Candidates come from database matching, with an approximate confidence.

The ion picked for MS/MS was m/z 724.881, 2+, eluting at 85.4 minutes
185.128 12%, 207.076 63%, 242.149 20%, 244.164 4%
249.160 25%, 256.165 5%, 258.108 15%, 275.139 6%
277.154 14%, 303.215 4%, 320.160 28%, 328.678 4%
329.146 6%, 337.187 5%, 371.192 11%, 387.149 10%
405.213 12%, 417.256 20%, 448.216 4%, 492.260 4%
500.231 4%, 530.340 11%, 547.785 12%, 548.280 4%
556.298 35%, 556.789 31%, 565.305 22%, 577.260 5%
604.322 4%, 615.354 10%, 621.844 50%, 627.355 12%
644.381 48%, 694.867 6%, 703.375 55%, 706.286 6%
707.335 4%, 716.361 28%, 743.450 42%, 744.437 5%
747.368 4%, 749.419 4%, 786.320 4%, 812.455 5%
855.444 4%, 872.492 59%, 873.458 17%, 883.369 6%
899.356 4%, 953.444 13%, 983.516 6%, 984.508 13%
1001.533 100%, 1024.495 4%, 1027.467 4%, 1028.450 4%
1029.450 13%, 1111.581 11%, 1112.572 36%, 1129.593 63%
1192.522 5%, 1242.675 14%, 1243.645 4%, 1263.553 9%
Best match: [Carbamyl]-YLQEEVNINRK
Assignment confidence: 0.99
Competing matches: nothing close
Chemical formula: C62H101N19O21
Intensity explained: 72%
Backbone bonds with an ion: 9 of 10
Species: Homo sapiens
Order not fixed by the main ion series: R10-K11
Ion assignments:
185.128 12% [?], 207.076 63% [b1], 242.149 20% [int(LQ)], 244.164 4% [?]
249.160 25% [?], 256.165 5% [?], 258.108 15% [int(QE)], 275.139 6% [?]
277.154 14% [?], 303.215 4% [y2], 320.160 28% [b2], 328.678 4% [?]
329.146 6% [?], 337.187 5% [?], 371.192 11% [int(LQE)], 387.149 10% [int(QEE)]
405.213 12% [?], 417.256 20% [y3], 448.216 4% [b3], 492.260 4% [y8-18^2+]
500.231 4% [int(LQEE)], 530.340 11% [y4], 547.785 12% [?], 548.280 4% [?]
556.298 35% [y9-18^2+], 556.789 31% [y9-17^2+], 565.305 22% [y9^2+], 577.260 5% [b4]
604.322 4% [?], 615.354 10% [?], 621.844 50% [y10^2+], 627.355 12% [y5-17]
644.381 48% [y5], 694.867 6% [?], 703.375 55% [?], 706.286 6% [?]
707.335 4% [?], 716.361 28% [parent-17^2+], 743.450 42% [y6], 744.437 5% [?]
747.368 4% [?], 749.419 4% [?], 786.320 4% [?], 812.455 5% [?]
855.444 4% [?], 872.492 59% [y7], 873.458 17% [?], 883.369 6% [?]
899.356 4% [?], 953.444 13% [?], 983.516 6% [y8-18], 984.508 13% [y8-17]
1001.533 100% [y8], 1024.495 4% [?], 1027.467 4% [?], 1028.450 4% [?]
1029.450 13% [?], 1111.581 11% [y9-18], 1112.572 36% [y9-17], 1129.593 63% [y9]
1192.522 5% [?], 1242.675 14% [y10], 1243.645 4% [?], 1263.553 9% [?]

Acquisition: The sample is from Homo sapiens. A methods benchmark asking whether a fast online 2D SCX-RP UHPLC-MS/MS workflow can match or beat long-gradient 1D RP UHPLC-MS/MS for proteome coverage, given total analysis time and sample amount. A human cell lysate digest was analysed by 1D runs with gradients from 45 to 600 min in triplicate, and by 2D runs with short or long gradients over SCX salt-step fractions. Protein digestion was performed with trypsin. How were the ions fragmented? By HCD.